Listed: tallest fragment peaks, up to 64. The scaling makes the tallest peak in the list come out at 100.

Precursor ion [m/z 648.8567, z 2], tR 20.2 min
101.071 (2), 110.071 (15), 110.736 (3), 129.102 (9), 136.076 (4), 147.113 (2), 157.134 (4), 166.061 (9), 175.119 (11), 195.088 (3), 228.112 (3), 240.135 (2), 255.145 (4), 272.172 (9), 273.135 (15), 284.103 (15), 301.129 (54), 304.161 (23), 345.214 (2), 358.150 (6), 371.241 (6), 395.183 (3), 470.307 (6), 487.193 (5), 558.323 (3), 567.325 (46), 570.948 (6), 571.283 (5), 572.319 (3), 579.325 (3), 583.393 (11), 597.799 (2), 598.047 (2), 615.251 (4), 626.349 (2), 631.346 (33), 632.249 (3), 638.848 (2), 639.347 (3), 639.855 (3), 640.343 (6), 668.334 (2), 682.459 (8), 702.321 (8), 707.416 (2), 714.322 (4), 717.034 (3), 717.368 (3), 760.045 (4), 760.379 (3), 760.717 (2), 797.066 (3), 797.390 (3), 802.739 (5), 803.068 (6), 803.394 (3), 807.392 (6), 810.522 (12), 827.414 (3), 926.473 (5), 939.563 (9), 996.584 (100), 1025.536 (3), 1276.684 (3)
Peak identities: y1 at 175.119, y2 at 272.172, y3 at 371.241, y4 at 470.307, y5 at 583.393, y6 at 682.459, y7 at 810.522, y8 at 939.563, y9 at 996.584, y10^2 at 567.325, b2 at 301.129, b3 at 358.150, b4 at 487.193, b5 at 615.251, b6 at 714.322, b7 at 827.414, b8 at 926.473, b9 at 1025.536, y2-NH3 at 255.145, y10-H2O^2 at 558.323, a2 at 273.135, precursor-H2O^2 at 639.855, precursor-NH3^2 at 640.343, int HG at 195.088, imm Q at 101.071, imm H at 110.071, imm Y at 136.076
Shortlist: {"YHGEQVLVVPR": "firm"}
Modifications: none
Calculated monoisotopic mass: 1295.6986 Da
Precursor mass error: +0.2 ppm
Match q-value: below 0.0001
Taxon: Akkermansia muciniphila
Measured neutral mass: 1295.699 Da
Residues the ladder does not order: none
Looks chimeric with: ASGTTHLPLTEEKIQYR (3+, m/z 648.68): y4 at 579.325, b7 at 668.334, y5 at 707.416, y10 at 1276.684

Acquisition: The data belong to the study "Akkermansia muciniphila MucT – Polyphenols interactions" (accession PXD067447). Sampled organism(s): Akkermansia muciniphila ATCC BAA-835. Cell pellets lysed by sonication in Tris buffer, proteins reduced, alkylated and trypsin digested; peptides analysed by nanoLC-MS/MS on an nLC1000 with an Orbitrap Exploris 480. Sample details: strain: MucT (ATCC BAA-835); material: cells; medium: basal medium; treatment: vehicle control; time: 21 h. Proteolytic enzyme: trypsin. Instrument: Orbitrap Exploris 480 (fragmentation by HCD).